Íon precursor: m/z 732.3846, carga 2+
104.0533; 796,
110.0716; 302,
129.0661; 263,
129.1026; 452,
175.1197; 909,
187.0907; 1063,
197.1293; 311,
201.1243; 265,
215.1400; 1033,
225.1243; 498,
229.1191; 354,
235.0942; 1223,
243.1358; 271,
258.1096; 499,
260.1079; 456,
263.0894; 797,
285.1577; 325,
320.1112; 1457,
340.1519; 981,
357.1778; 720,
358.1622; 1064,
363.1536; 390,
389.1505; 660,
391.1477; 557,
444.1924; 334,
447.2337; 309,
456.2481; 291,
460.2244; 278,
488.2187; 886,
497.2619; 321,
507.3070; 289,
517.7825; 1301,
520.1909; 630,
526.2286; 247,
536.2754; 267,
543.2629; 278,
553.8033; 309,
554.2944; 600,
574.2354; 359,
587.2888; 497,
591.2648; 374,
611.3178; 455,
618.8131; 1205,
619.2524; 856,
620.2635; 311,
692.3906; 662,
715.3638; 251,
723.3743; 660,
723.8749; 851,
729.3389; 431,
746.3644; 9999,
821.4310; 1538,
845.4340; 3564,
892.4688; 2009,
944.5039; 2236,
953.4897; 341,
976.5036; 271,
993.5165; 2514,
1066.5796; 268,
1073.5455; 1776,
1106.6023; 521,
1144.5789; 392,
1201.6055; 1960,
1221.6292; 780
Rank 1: ELDLTAENAFGKR
Confidence: secure, 99%
Other candidates: -
Mods: none
Elemental formula: C63H102N18O22
From protein: peptidylprolyl isomerase (slyD, Q6LZQ2)
Precursor neutral mass: 1462.755 Da
Peak labels: 175.12 y1, 215.14 a2, 225.12 b2-H2O, 243.14 b2, 340.15 b3-H2O, 358.16 b3, 497.26 y9++, 507.31 y4, 553.80 y10++, 611.32 y11++, 692.39 y6, 723.37 precursor-H2O++, 723.87 precursor-NH3++, 821.43 y7, 892.47 y8, 993.52 y9, 1106.60 y10, 1221.63 y11
Likely interfering peptide: MMGAEVVPAMSGQR [z=2] - 263.09 b2, 320.11 b3, 391.15 b4, 447.23 y4, 520.19 b5, 746.36 y7, 845.43 y8, 944.50 y9, 1073.55 y10, 1144.58 y11, 1201.61 y12

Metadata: Species in the dataset: Nitratidesulfovibrio vulgaris str. Hildenborough and Methanococcus maripaludis S2. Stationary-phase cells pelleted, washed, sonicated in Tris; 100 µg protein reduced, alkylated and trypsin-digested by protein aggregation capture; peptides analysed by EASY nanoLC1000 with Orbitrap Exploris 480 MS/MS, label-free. Enzymatic digestion was performed using trypsin. Spectra from Orbitrap Exploris 480, fragmentation method HCD.